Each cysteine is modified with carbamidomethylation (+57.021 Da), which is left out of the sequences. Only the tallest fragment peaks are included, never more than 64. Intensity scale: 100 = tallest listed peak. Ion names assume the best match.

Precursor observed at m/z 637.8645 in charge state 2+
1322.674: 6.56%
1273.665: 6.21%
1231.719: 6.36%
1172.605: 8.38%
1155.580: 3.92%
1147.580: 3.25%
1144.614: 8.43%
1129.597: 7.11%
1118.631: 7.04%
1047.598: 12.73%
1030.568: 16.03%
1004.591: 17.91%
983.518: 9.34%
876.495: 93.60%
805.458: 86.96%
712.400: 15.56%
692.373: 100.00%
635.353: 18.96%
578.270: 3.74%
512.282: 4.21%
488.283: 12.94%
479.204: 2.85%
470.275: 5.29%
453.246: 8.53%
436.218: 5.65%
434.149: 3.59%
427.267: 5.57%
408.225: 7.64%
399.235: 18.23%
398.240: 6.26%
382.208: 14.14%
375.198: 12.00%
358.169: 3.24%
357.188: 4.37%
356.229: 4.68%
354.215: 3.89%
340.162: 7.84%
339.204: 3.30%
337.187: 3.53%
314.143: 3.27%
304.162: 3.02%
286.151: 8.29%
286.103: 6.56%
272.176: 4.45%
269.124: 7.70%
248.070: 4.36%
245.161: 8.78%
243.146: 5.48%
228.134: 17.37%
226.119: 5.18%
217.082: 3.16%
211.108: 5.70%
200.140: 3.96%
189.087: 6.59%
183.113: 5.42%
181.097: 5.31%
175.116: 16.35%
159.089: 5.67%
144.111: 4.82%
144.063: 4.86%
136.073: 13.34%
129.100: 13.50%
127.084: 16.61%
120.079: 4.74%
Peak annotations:
- y2, 304.16
- y3, 375.20
- y4, 488.28
- y5, 635.35
- y6, 692.37
- y7, 805.46
- y8, 876.50
- y9, 1047.60
- b2, 228.13
- b3, 399.24
- b4, 470.28
- y2-H2O, 286.15
- y3-H2O, 357.19
- y3-NH3, 358.17
- y9-NH3, 1030.57
- y10-NH3, 1144.61
- b2-NH3, 211.11
- b3-NH3, 382.21
- b4-NH3, 453.25
- a2, 200.14
- int. K(+43.01)A, 243.15
- int. K(+43.01)AL, 356.23
- Imm-F, 120.08
Peptide: INK(+43.01)ALGFIAER
Certainty: highly likely, 90%
PTMs: carbamylation on K3
Elemental formula: C57H95N17O16
Calculated monoisotopic mass: 1273.7143 Da
Precursor error: +0.1 ppm
Bond coverage: 8 of 10
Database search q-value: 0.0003
Stretches of unproven order: I1-N2, E10-R11

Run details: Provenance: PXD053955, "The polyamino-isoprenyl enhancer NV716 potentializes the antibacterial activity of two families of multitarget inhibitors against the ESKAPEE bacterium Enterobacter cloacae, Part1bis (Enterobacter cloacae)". Species: Enterobacter cloacae. The sample: strain: ATCC 23355; material: cell lysate; extract: streptavidin enrichment of click-labelled proteins. Digestion protease: trypsin. MS instrument: Q Exactive Plus. These are deconvoluted peaks, so an ion of higher charge, the precursor included, can appear at its 1+ m/z.